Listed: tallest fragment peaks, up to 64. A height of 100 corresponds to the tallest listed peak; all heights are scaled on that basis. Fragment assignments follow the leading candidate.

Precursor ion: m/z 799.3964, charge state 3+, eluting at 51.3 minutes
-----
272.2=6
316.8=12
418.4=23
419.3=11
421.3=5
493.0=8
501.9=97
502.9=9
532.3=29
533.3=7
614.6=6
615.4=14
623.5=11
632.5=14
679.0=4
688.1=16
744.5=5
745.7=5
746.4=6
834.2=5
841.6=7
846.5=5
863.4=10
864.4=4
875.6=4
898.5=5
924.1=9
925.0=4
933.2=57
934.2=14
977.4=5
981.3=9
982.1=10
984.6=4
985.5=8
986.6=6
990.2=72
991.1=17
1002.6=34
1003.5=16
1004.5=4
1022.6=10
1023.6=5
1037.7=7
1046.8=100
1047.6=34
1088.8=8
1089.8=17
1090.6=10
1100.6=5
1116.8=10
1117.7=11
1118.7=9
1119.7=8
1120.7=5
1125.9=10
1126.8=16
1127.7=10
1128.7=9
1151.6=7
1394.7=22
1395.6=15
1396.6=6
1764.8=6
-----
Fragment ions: 501.9 y(9)++ | 990.2 y(17)++ | 933.2 y(16)++ | 1002.6 y(9) | 532.3 b(2) | 418.4 b(1) | 1394.7 b(9) | 1003.5 y(9) M+1 | 688.1 y(12)++ | 1395.6 b(9) M+1 | 615.4 y(5)-NH3 | 632.5 y(5) | 316.8 y(5)++ | 623.5 y(11)++ | 419.3 y(3) | 1022.6 b(6) | 924.1 y(16)-H2O++ | 985.5 y(9)-NH3 | 1151.6 b(7) | 533.3 b(2) M+1 | 841.6 y(7)-NH3 | 986.6 y(9)-NH3 M+1 | 1764.8 b(13) | 272.2 y(2) | 1023.6 b(6) M+1 | 834.2 y(14)++ | 744.5 y(6)-NH3 | 898.5 y(8)-NH3 | 1100.6 y(10)-NH3 | 679.0 y(12)-H2O++ | 984.6 y(9)-H2O
Assignment: [iTRAQ8plex]-LNPTYEEQDSGPEGRFPR [99%]
PTMs: an iTRAQ 8-plex tag on the N-terminus
Chemical formula: C97[13C]7H158N29[15N]O35
Error: -1.6 ppm
Share of listed intensity explained: 58%
Cleavages seen: 9 of 17
Protein: SH2 domain containing 5 (Sh2d5, A0A096MJD8)
Measured neutral mass: 2395.167 Da
Order not shown by the fragments: P3-T4, Y5-E6, Q8-D9, S10-E13, G14-R15, P17-R18

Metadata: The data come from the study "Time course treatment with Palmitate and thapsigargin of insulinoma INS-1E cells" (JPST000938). The origin of the sample is Rattus rattus. Experimental condition: material: INS-1E insulinoma cells; strain: INS-1E. The proteins were cleaved with trypsin. Recorded with CID fragmentation (instrument: LTQ Orbitrap Velos). Fragment m/z values are accurate only to about 0.5.